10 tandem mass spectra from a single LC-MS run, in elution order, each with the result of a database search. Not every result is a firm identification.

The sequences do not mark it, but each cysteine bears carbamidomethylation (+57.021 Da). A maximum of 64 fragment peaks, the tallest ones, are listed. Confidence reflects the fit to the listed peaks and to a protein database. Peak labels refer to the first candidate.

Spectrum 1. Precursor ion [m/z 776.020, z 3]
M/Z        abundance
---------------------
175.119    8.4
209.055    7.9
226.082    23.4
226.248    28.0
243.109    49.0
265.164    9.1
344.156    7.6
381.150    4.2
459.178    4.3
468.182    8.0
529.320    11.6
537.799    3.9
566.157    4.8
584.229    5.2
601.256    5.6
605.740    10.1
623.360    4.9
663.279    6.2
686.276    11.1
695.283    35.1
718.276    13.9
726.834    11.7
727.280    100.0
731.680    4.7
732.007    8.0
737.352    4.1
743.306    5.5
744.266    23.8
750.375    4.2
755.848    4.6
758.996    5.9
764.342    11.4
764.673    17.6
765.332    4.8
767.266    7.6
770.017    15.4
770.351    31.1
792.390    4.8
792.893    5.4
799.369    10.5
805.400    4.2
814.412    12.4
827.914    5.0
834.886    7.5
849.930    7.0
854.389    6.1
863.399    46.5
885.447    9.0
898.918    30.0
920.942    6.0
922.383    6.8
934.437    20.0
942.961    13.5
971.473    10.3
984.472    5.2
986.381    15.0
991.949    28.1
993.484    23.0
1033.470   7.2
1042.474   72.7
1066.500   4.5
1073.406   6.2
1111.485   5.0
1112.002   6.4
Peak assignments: 175.12: y1+ +R; 529.32: y4+ +PTR; 265.16: y4++; 1066.50: y9+; 755.85: y14++; 799.37: y15++ +S; 834.89: y16++ +A; 863.40: y17++ +G; 898.92: y18++ +A; 934.44: y19++ +A; 991.95: y20++ +D; 1042.47: y21++ +T; 243.11: b2+ +NQ; 344.16: b3+ +T; 459.18: b4+ +D; 601.26: b6+ +AA; 750.38: y15-H3PO4++; 814.41: y17-H3PO4++; 854.39: y17-H2O++; 849.93: y18-H3PO4++; 885.45: y19-H3PO4++; 942.96: y20-H3PO4++; 993.48: y21-H3PO4++; 1033.47: y21-H2O++; 226.08: b2-NH3+; 584.23: b6-NH3+; 770.02: prec-H2O+++; 770.35: prec-H2O+++ 13C
Potential peptides:
#1 NQTDAAGASSSQAAGPTTT(ph)PTRR, about even
#2 NQTDAAGASSSQAAGPTT(ph)TPTRR, less likely
#3 NQTDAAGASSSQAAGPT(ph)TTPTRR, less likely
#4 NQTDAAGASS(ph)SQAAGPTTTPTRR, less likely

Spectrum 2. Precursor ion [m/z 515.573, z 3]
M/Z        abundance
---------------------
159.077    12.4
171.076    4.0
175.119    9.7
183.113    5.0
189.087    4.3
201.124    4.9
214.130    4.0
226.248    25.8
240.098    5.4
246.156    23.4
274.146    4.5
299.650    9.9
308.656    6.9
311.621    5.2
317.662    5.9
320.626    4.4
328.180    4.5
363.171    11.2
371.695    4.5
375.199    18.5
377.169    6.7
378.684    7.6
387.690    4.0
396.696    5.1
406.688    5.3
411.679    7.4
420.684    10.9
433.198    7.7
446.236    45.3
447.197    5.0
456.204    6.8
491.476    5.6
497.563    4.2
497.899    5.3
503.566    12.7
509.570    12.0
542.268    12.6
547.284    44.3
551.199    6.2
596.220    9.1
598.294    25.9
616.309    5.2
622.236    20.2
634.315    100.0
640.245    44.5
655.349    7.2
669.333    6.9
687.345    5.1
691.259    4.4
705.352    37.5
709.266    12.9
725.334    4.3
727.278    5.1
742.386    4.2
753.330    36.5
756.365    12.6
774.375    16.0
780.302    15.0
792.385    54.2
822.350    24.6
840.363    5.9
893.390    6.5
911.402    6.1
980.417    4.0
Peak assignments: 175.12: y1+ +R; 246.16: y2+ +A; 375.20: y3+ +E; 446.24: y4+ +A; 547.28: y5+ +T; 274.15: y5++; 634.32: y6+ +S; 317.66: y6++; 705.35: y7+ +A; 792.39: y8+ +S; 396.70: y8++; 214.13: b2+ +GR; 640.25: b6+; 320.63: b6++; 753.33: b7+ +L; 377.17: b7++; 840.36: b8+ +S; 420.68: b8++; 911.40: b9+ +A; 456.20: b9++; 616.31: y6-H2O+; 308.66: y6-H2O++; 687.35: y7-H2O+; 774.38: y8-H2O+; 387.69: y8-H2O++; 551.20: b5-H2O+; 542.27: b6-H3PO4+; 622.24: b6-H2O+; 311.62: b6-H2O++; 655.35: b7-H3PO4+; 328.18: b7-H3PO4++; 742.39: b8-H3PO4+; 822.35: b8-H2O+; 371.70: b8-H3PO4++; 411.68: b8-H2O++; 893.39: b9-H2O+; 447.20: b9-H2O++; 980.42: b10-H2O+; 725.33: a7+; 509.57: prec-H2O+++; 159.08: internal SA; 171.08: internal ST-H2O; 183.11: internal LS-H2O; 189.09: internal ST; 201.12: internal LS
Potential peptides:
#1 GRS(ph)STALSASTAEAR, about even
#2 GRSS(ph)TALSASTAEAR, less likely

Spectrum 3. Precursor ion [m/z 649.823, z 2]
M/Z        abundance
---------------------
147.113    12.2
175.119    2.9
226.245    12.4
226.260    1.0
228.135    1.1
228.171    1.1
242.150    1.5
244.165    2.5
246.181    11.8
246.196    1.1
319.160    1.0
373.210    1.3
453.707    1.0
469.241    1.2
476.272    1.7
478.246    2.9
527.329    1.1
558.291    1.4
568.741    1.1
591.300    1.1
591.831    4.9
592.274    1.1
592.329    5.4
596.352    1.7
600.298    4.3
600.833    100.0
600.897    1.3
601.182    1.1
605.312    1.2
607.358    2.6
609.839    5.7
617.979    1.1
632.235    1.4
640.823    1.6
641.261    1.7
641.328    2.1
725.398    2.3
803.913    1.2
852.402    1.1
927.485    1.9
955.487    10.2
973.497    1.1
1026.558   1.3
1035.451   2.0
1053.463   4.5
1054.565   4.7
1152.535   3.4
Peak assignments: 147.11: y1+ +K; 246.18: y2+ +V; 476.27: y4+ +TE; 605.31: y5+ +E; 527.33: b5+; 1053.46: b9+; 1152.54: b10+ +V; 228.17: y2-H2O+; 596.35: b6-H3PO4+; 725.40: b7-H3PO4+; 453.71: b8-H2O++; 955.49: b9-H3PO4+; 1035.45: b9-H2O+; 478.25: b9-H3PO4++; 600.83: prec-H3PO4++
Potential peptides:
#1 LGSRLS(ph)ETEVK, highly likely

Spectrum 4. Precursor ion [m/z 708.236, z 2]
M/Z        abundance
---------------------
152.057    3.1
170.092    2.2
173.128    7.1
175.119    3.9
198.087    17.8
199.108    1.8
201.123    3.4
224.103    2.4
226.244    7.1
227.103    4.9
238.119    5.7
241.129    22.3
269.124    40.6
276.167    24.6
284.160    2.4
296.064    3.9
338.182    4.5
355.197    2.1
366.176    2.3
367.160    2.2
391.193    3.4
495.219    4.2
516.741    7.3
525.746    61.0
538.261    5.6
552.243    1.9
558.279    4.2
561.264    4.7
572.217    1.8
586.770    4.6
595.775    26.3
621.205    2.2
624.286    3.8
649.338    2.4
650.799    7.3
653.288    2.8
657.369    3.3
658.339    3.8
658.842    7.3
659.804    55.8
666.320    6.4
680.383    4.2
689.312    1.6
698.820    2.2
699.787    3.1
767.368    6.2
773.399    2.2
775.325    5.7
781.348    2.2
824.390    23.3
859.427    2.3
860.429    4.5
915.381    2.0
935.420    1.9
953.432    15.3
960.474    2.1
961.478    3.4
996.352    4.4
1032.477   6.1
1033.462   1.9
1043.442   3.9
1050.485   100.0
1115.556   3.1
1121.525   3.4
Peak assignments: 175.12: y1+ +R; 338.18: y2+ +Y; 621.21: y9++; 996.35: y8-H3PO4+; 572.22: y9-H3PO4++
Potential peptides:
#1 SSFDS(ph)DDEDYR, highly likely

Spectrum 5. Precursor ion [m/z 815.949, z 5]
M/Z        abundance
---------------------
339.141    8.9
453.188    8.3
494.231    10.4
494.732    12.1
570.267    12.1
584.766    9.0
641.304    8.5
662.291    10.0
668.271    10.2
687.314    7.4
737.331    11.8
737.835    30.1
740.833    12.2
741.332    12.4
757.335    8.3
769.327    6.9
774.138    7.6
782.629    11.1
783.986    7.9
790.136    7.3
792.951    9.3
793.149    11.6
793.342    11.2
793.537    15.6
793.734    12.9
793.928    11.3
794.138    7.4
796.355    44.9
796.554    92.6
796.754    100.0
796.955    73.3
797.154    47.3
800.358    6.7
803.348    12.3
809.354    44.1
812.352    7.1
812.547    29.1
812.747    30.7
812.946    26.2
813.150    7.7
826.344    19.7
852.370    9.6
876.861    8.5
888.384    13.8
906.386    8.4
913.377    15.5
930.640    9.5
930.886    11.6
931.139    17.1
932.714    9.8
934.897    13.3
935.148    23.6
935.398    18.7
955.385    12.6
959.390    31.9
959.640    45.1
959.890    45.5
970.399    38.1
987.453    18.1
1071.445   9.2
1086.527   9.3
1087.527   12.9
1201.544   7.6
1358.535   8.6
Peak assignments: 570.27: y9++; 740.83: y12++ +PED; 494.23: y12+++; 584.77: b11++; 641.30: b12++ +L; 796.36: prec-H3PO4^5; 812.35: prec-H2O^5; 812.55: prec-NH3^5; 741.33: y12++ 13C; 796.55: prec-H3PO4^5 13C; 796.75: prec-H3PO4^5 13C2; 796.96: prec-H3PO4^5 13C3; 812.75: prec-NH3^5 13C; 812.95: prec-NH3^5 13C2; 813.15: prec-NH3^5 13C3
Potential peptides:
#1 LKDTDNGAESHLATENHSQEGHGS(ph)PEDIDNDREYSK, less likely
#2 LKDTDNGAESHLATENHS(ph)QEGHGSPEDIDNDREYSK, less likely
#3 LKDTDNGAESHLAT(ph)ENHSQEGHGSPEDIDNDREYSK, less likely

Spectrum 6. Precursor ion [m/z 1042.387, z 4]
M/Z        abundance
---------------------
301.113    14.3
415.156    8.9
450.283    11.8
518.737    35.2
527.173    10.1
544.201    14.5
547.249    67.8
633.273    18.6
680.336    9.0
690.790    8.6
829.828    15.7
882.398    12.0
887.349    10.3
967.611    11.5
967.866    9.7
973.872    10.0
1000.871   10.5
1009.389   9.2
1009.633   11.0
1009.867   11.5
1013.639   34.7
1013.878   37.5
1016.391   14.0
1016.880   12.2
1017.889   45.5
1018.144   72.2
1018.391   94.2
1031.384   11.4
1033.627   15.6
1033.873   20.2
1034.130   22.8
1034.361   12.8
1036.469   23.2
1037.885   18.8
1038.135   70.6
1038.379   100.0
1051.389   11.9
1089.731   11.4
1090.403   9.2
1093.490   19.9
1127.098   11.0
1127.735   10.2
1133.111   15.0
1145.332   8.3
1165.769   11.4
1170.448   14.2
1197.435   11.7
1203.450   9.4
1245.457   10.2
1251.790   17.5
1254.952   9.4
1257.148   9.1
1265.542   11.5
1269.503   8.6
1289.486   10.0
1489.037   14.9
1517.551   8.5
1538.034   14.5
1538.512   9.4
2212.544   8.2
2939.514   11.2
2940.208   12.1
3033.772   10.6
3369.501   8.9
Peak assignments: 450.28: y3+ +KFR; 680.34: y5+ +DD; 882.40: y7+ +SD; 1036.47: y9+ +PG; 518.74: y9++; 1093.49: y10+ +G; 547.25: y10++; 1265.54: y12+ +GD; 633.27: y12++; 690.79: y13++ +D; 829.83: y15++ +YD; 887.35: y16++ +D; 1127.74: y31+++; 1289.49: y35+++; 301.11: b3+ +DGQ; 415.16: b4+ +N; 544.20: b5+ +E; 1016.39: b9+; 1197.44: b22++; 1254.95: b23++ +D; 527.17: b5-NH3+; 1016.88: b18-NH3++; 1017.89: prec-H3PO4++++; 1037.89: prec-H2O++++; 1038.14: prec-NH3++++; 1018.14: prec-H3PO4++++ 13C; 1018.39: prec-H3PO4++++ 13C2; 1038.38: prec-NH3++++ 13C
Potential peptides:
#1 DGQNEELDDGNHERGS(ph)ESGDGDDYDDGDGPGSDDDKFR, about even
#2 DGQNEELDDGNHERGSES(ph)GDGDDYDDGDGPGSDDDKFR, about even

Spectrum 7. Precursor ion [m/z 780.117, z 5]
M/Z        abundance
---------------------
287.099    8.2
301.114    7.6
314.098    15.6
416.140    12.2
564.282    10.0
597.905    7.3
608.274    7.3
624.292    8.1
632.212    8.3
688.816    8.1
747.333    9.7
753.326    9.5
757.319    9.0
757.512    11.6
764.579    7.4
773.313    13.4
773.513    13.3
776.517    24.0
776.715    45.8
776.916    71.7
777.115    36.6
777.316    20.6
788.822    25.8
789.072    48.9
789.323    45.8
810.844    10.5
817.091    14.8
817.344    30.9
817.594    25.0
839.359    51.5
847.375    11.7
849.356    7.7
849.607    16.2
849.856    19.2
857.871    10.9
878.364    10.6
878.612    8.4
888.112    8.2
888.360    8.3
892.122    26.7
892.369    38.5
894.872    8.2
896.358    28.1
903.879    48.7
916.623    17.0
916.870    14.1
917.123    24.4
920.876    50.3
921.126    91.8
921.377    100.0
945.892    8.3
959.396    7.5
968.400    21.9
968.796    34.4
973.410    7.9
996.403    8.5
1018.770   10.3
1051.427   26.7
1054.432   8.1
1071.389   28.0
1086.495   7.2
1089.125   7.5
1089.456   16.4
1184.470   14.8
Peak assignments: 564.28: y6+; 896.36: y16++; 597.91: y16+++; 945.89: y17++ +V; 996.40: y18++ +T; 1051.43: y28+++; 1089.13: y29+++ +I; 632.21: b6+; 747.33: y14-H3PO4++; 847.38: y16-H3PO4++; 314.10: b3-H2O+; 776.52: prec-H2O^5; 776.72: prec-NH3^5; 776.92: prec-NH3^5 13C; 777.12: prec-NH3^5 13C2; 777.32: prec-NH3^5 13C3; 1089.46: y29+++ 13C
Potential peptides:
#1 DTDGNEIGEETKDEQEDTVAEHS(ph)DHEENVTAMGGK, less likely
#2 DTDGNEIGEETKDEQEDTVAEHSDHEENVT(ph)AMGGK, less likely

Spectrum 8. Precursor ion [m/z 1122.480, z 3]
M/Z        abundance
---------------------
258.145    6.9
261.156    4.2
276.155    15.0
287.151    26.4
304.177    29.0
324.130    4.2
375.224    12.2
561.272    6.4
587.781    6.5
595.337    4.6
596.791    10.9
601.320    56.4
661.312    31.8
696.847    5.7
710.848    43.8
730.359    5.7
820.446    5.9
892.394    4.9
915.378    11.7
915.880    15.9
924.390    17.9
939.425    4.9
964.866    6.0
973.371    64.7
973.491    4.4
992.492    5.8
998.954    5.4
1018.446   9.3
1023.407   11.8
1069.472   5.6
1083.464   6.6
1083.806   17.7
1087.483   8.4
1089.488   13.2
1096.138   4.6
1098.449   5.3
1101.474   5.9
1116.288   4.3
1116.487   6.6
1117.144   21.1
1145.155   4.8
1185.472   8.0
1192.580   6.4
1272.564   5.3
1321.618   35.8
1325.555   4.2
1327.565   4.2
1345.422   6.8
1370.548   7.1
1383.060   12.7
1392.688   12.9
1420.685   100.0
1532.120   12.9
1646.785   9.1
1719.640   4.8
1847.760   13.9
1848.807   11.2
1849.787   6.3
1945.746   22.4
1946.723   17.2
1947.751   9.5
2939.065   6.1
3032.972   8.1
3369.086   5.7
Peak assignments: 276.16: y2+ +EK; 375.22: y3+ +V; 601.32: y5+ +PE; 730.36: y6+ +E; 1185.47: y10+; 1370.55: y12+ +GQ; 1719.64: y15+ +SDM(ox); 1945.75: y17+ +PE; 973.37: y17++; 304.18: b2+ +FR; 595.34: b5+ +PPP; 820.45: b7+ +PQ; 992.49: b9+ +GD; 561.27: b10++ +E; 1192.58: b11+ +A; 596.79: b11++; 1321.62: b12+ +E; 661.31: b12++; 1420.69: b13+ +V; 710.85: b13++; 1646.79: b15+ +PE; 1383.06: b25++; 258.15: y2-H2O+; 1087.48: y10-H3PO4+; 1272.56: y12-H3PO4+; 1847.76: y17-H3PO4+; 924.39: y17-H3PO4++; 964.87: y17-NH3++; 287.15: b2-NH3+; 587.78: b11-H2O++; 1018.45: b19-NH3++; 1392.69: a13+
Potential peptides:
#1 FRPPPPQGDEAEVPESDM(ox)GQSSS(ph)NEPEVEK, about even
#2 FRPPPPQGDEAEVPESDM(ox)GQSS(ph)SNEPEVEK, about even
#3 FRPPPPQGDEAEVPESDM(ox)GQS(ph)SSNEPEVEK, less likely

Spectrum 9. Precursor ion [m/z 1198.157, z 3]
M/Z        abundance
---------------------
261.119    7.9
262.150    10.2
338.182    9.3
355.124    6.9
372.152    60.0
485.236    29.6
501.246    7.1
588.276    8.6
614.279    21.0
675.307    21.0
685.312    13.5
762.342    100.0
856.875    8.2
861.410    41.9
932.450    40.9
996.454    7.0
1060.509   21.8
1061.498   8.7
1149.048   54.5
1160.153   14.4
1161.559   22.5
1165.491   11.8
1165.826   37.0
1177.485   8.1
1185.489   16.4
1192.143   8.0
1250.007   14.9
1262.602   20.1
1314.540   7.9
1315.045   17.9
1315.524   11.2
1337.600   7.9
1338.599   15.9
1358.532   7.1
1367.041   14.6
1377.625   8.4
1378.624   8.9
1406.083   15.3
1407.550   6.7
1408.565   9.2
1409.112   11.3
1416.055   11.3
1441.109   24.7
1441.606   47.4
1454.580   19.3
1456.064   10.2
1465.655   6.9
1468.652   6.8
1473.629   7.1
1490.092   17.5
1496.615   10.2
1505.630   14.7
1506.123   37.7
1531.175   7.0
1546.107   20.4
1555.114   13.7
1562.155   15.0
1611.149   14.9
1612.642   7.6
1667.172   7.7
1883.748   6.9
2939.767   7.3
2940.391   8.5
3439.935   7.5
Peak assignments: 338.18: y2+ +YR; 501.25: y3+ +Y; 588.28: y4+ +S; 675.31: y5+ +S; 762.34: y6+ +S; 861.41: y7+ +V; 932.45: y8+ +A; 1060.51: y9+ +Q; 1161.56: y10+ +T; 1262.60: y11+ +T; 1377.63: y12+ +D; 1883.75: y16+; 1185.49: y20++; 1250.01: y21++ +E; 1314.54: y22++ +E; 1454.58: y24++ +S(ph)L; 1490.09: y25++ +A; 1611.15: y27++ +LE; 372.15: b3+ +DQQ; 485.24: b4+ +L; 614.28: b5+ +E; 685.31: b6+ +A; 1416.06: b24++; 1441.11: y25-H3PO4++; 1505.63: y26-H3PO4++; 1546.11: y26-NH3++; 1562.16: y27-H3PO4++; 355.12: b3-NH3+; 996.45: b9-H3PO4+; 1407.55: b24-NH3++; 1165.49: prec-H3PO4+++; 1192.14: prec-H2O+++; 1165.83: prec-H3PO4+++ 13C; 1315.05: y22++ 13C; 1378.62: y12+ 13C; 1441.61: y25-H3PO4++ 13C; 1506.12: y26-H3PO4++ 13C
Potential peptides:
#1 DQQLEAS(ph)LEESRNEEDDM(ox)DTTQAVSSSYYR, almost certain

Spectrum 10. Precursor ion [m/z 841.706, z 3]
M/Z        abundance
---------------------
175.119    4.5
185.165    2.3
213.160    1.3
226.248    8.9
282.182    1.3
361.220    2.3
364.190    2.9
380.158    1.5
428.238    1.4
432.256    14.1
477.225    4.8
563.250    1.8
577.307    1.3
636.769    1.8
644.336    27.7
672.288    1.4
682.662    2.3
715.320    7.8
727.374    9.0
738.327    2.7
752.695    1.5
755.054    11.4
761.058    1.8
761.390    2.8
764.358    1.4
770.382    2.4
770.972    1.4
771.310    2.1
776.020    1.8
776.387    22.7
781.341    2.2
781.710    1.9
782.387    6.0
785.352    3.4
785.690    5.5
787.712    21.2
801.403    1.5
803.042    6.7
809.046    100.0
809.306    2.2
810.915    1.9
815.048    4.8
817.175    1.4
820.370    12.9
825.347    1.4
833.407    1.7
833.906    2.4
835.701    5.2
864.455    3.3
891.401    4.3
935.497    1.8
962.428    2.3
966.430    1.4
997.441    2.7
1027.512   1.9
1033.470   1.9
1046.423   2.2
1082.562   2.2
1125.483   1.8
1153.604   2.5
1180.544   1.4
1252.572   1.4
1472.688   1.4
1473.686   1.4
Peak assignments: 175.12: y1+ +R; 361.22: y3+ +SV; 432.26: y4+ +A; 644.34: y6+ +PD; 825.35: y7+ +T(ph); 477.23: y8++ +K; 1125.48: y10+ +GD; 563.25: y10++; 636.77: y11++ +M(ox); 672.29: y12++ +A; 781.34: y14++ +AF; 966.43: y17++ +RVD; 715.32: y19+++ +PD; 213.16: b2+ +VL; 380.16: b3+ +S(ph); 962.43: b8+; 1033.47: b9+ +A; 1180.54: b10+ +F; 1046.42: b18++; 727.37: y7-H3PO4+; 364.19: y7-H3PO4++; 428.24: y8-H3PO4++; 1027.51: y10-H3PO4+; 282.18: b3-H3PO4+; 864.46: b8-H3PO4+; 935.50: b9-H3PO4+; 1082.56: b10-H3PO4+; 1153.60: b11-H3PO4+; 577.31: b11-H3PO4++; 1472.69: b14-H3PO4+; 891.40: b16-H3PO4++; 997.44: b18-H3PO4++; 185.17: a2+; 809.05: prec-H3PO4+++; 820.37: prec-CH4SO+++; 835.70: prec-H2O+++; 1473.69: b14-H3PO4+ 13C
Potential peptides:
#1 VLS(ph)PDRVDAFAM(ox)GDKT(ph)PDASVR, almost certain

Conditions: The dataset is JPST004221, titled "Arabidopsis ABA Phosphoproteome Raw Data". Source species: Arabidopsis thaliana. Sample conditions: strain: Col-0; genotype: wild type; material: root; treatment: abscisic acid (ABA); dose: 50 µM; time: 0 min; extract: phosphopeptide enrichment (HAMMOC). Proteins were subjected to digestion with trypsin. Instrument: Q Exactive, HCD.